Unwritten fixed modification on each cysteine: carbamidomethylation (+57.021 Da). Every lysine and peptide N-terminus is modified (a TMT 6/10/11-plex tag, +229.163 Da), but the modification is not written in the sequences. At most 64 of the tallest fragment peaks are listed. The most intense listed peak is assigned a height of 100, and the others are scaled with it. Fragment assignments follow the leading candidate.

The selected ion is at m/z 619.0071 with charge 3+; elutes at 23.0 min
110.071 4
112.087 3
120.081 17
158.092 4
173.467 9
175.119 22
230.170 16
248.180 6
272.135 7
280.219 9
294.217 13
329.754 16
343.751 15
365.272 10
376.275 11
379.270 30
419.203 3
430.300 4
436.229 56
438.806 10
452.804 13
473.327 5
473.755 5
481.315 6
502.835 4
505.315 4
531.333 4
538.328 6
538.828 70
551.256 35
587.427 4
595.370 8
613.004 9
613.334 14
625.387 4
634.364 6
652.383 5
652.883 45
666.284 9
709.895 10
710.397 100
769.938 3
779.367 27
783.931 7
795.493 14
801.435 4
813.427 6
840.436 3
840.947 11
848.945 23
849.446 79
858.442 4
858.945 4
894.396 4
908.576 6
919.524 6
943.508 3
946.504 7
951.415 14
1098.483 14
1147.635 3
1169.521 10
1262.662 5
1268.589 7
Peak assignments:
- 710.397: b9++
- 538.828: b6++
- 436.229: y3
- 652.883: b8++
- 551.256: y4
- 379.270: b3++
- 779.367: y6
- 175.119: y1
- 120.081: imm F
- 230.170: cleaved tag
- 343.751: b2++
- 951.415: y8
- 613.334: p-NH3+++
- 1098.483: y9
- 294.217: b1++
- 452.804: b4++
- 840.947: b11++
- 1169.521: y10
- 613.004: p-H2O+++
- 666.284: y5
- 595.370: b7++
- 272.135: y2-NH3
- 1268.589: y11
- 783.931: b10++
- 481.315: b5++
- 587.427: b1
- 894.396: y7
- 158.092: y1-NH3
- 112.087: imm R-NH3
- 419.203: y3-NH3
Peptide candidates:
  KVAFGDIDDFNR (0.99)
PTMs: only the fixed ones; Explained intensity: 66%; Bond coverage: 11 of 11; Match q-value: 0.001; Protein's organism: Chaetomium thermophilum; Measured neutral mass: 1853.999 Da; Cleavage: one end was not made by the enzyme; Residues whose order the peaks leave open: none

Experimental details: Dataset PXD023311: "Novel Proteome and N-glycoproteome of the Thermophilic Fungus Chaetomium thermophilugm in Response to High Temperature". This one is from Thermochaetoides thermophila. The sample: strain: CGMCC 3.17990; material: mycelium; medium: CCM medium; time: 3 days growth; temperature: 30, 50 and 55 °C mixed in one TMT set; fraction: 2. The digestion used trypsin. The instrument was Q Exactive Plus, and the fragmentation method was HCD.